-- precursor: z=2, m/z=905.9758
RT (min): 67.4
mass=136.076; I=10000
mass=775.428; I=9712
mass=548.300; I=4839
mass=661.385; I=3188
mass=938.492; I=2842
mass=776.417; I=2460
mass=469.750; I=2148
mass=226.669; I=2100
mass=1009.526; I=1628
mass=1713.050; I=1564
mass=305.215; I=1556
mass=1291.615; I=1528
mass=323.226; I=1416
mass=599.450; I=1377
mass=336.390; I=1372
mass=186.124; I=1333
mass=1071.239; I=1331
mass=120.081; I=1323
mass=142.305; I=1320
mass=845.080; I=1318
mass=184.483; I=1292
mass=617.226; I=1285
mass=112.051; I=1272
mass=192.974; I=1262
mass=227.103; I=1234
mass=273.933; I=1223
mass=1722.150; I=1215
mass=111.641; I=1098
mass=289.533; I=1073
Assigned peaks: 548.300 = b3 +[TMTpro]-GAD | 661.385 = b4 +I | 775.428 = b5 +N | 938.492 = b6 +Y | 1009.526 = b7 +A | 136.076 = Imm-Y | 305.215 = intact tag
Best hit: [TMTpro]-GADINYANVDGLTAL, 85%
Error: -3.5 ppm
Explained intensity: 52%
Bond coverage: 5 of 14
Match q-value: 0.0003
Precursor neutral mass: 1809.937 Da
Specificity: one end was not made by the enzyme
Stretches of unproven order: G1-D3, N8-L15

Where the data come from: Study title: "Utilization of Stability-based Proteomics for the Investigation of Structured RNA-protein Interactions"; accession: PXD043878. Organism: Homo sapiens. Recorded for this sample: strain: LNCaP; material: nuclear lysate. Proteins were digested with trypsin. Fragmentation was carried out by HCD, with Orbitrap Exploris 480 as the instrument.